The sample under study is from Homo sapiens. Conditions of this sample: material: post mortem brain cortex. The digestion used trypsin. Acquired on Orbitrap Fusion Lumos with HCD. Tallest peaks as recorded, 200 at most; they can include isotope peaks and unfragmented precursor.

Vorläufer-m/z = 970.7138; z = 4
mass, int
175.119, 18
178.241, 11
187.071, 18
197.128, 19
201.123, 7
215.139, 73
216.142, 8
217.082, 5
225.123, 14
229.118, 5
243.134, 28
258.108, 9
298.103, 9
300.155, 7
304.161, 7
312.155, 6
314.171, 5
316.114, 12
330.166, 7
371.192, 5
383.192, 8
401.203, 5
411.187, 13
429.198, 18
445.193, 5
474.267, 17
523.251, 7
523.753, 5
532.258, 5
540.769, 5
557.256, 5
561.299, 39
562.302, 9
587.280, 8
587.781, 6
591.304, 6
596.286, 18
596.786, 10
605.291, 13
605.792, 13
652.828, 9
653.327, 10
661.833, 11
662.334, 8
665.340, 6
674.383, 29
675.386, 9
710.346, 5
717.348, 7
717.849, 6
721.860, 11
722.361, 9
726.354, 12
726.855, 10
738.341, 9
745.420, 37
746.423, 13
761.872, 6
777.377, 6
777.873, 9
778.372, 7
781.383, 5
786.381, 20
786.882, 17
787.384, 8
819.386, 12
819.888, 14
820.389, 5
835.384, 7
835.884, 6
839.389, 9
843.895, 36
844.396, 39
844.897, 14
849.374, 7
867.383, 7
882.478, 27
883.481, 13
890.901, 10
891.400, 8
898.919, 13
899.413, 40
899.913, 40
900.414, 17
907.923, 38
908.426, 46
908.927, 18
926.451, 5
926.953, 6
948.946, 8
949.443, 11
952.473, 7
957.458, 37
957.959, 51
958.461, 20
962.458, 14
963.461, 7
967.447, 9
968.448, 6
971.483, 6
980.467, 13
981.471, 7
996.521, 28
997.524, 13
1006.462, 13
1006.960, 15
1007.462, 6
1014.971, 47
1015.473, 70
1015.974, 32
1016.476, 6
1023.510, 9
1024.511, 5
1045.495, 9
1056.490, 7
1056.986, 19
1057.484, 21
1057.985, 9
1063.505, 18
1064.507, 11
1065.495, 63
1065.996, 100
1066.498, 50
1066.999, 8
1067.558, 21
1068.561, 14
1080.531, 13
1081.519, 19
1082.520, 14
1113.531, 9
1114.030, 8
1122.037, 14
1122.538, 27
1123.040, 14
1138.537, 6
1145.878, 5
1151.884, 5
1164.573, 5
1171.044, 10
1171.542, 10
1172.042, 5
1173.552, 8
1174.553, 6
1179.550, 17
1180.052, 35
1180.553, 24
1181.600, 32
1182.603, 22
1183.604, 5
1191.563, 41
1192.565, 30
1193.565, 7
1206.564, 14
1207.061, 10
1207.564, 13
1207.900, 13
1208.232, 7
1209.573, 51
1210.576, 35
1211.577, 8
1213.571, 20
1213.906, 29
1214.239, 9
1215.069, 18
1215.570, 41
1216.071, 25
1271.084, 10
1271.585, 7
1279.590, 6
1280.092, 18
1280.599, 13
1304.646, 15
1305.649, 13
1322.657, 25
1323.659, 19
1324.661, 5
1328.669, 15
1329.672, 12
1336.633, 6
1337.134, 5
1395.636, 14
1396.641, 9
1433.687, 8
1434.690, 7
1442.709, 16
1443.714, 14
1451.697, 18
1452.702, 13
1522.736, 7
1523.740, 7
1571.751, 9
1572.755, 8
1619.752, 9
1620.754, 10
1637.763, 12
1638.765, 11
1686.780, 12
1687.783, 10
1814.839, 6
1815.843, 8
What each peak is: 175.119 y1, 304.161 y2, 474.267 y4, 561.299 y5, 674.383 y6, 745.420 y7, 882.478 y8, 996.521 y9, 1067.558 y10, 1181.600 y11, 591.304 y11^2, 1328.669 y12, 1442.709 y13, 721.860 y13^2, 1571.751 y14, 786.381 y14^2, 1686.780 y15, 843.895 y15^2, 1814.839 y16, 907.923 y16^2, 957.458 y17^2, 1014.971 y18^2, 1065.495 y19^2, 1122.037 y20^2, 1179.550 y21^2, 1215.069 y22^2, 1279.590 y23^2, 243.134 b2, 300.155 b3, 429.198 b4, 867.383 b8, 980.467 b9, 1081.519 b10, 1209.573 b11, 605.291 b11^2, 1322.657 b12, 661.833 b12^2, 1451.697 b13, 726.354 b13^2, 1522.736 b14, 761.872 b14^2, 1637.763 b15, 819.386 b15^2, 926.451 b17^2, 1164.573 y11-NH3, 777.377 y14-H2O^2, 777.873 y14-NH3^2, 835.384 y15-NH3^2, 898.919 y16-H2O^2, 899.413 y16-NH3^2, 948.946 y17-NH3^2, 1006.462 y18-NH3^2, 1056.490 y19-H2O^2, 1056.986 y19-NH3^2, 1113.531 y20-NH3^2, 1171.044 y21-NH3^2, 1206.564 y22-NH3^2, 1271.084 y23-NH3^2, 225.123 b2-H2O, 411.187 b4-H2O, 849.374 b8-H2O, 962.458 b9-H2O, 1063.505 b10-H2O, 532.258 b10-H2O^2, 1191.563 b11-H2O, 596.286 b11-H2O^2, 1304.646 b12-H2O, 652.828 b12-H2O^2, 1433.687 b13-H2O, 717.348 b13-H2O^2, 1619.752 b15-H2O, 215.139 a2, 401.203 a4, 839.389 a8, 952.473 a9, 187.071 GE internal, 201.123 LS internal, 217.082 TD internal, 229.118 DL internal, 258.108 GEA internal, 298.103 EAD-H2O internal, 312.155 DLT-H2O internal, 314.171 LEA internal, 316.114 EAD internal, 330.166 DLT internal, 371.192 QLE internal, 445.193 DLTD internal, 216.142 a2 M+1, 562.302 y5 M+1, 596.786 b11-H2O^2 M+1, 605.792 b11^2 M+1, 653.327 b12-H2O^2 M+1, 662.334 b12^2 M+1, 675.386 y6 M+1, 717.849 b13-H2O^2 M+1, 722.361 y13^2 M+1, 726.855 b13^2 M+1, 746.423 y7 M+1, 778.372 y14-NH3^2 M+1, 786.882 y14^2 M+1, 787.384 y14^2 M+2, 819.888 b15^2 M+1, 820.389 b15^2 M+2, 835.884 y15-NH3^2 M+1, 844.396 y15^2 M+1, 844.897 y15^2 M+2, 883.481 y8 M+1, 899.913 y16-NH3^2 M+1, 900.414 y16-NH3^2 M+2, 908.426 y16^2 M+1, 908.927 y16^2 M+2, 926.953 b17^2 M+1, 949.443 y17-NH3^2 M+1, 957.959 y17^2 M+1, 958.461 y17^2 M+2, 963.461 b9-H2O M+1, 981.471 b9 M+1, 997.524 y9 M+1, 1006.960 y18-NH3^2 M+1, 1007.462 y18-NH3^2 M+2, 1015.473 y18^2 M+1, 1015.974 y18^2 M+2, 1016.476 y18^2 M+3, 1057.484 y19-NH3^2 M+1, 1057.985 y19-NH3^2 M+2, 1064.507 b10-H2O M+1, 1065.996 y19^2 M+1, 1066.498 y19^2 M+2, 1066.999 y19^2 M+3, 1068.561 y10 M+1, 1082.520 b10 M+1, 1114.030 y20-NH3^2 M+1, 1122.538 y20^2 M+1, 1123.040 y20^2 M+2, 1171.542 y21-NH3^2 M+1, 1172.042 y21-NH3^2 M+2, 1180.052 y21^2 M+1, 1180.553 y21^2 M+2, 1182.603 y11 M+1, 1183.604 y11 M+2, 1192.565 b11-H2O M+1, 1193.565 b11-H2O M+2, 1207.061 y22-NH3^2 M+1, 1207.564 y22-NH3^2 M+2, 1210.576 b11 M+1, 1211.577 b11 M+2, 1215.570 y22^2 M+1, 1216.071 y22^2 M+2, 1271.585 y23-NH3^2 M+1, 1305.649 b12-H2O M+1, 1323.659 b12 M+1, 1324.661 b12 M+2, 1329.672 y12 M+1, 1434.690 b13-H2O M+1, 1443.714 y13 M+1, 1452.702 b13 M+1, 1523.740 b14 M+1, 1572.755 y14 M+1, 1620.754 b15-H2O M+1, 1638.765 b15 M+1, 1687.783 y15 M+1, 1815.843 y16 M+1
Candidate: EIGEATEHLTQLEADLTDVQDENFNANHALSGLER
Estimated probability: 99%
Other possibilities: none close
Modified residues: none | Matched intensity: 89% | Bond coverage: 29 of 34 | Source protein: Laminin subunit beta-2 (LAMB2, P55268) | Order not shown by the fragments: E1-I2, A5-H8, G32-L33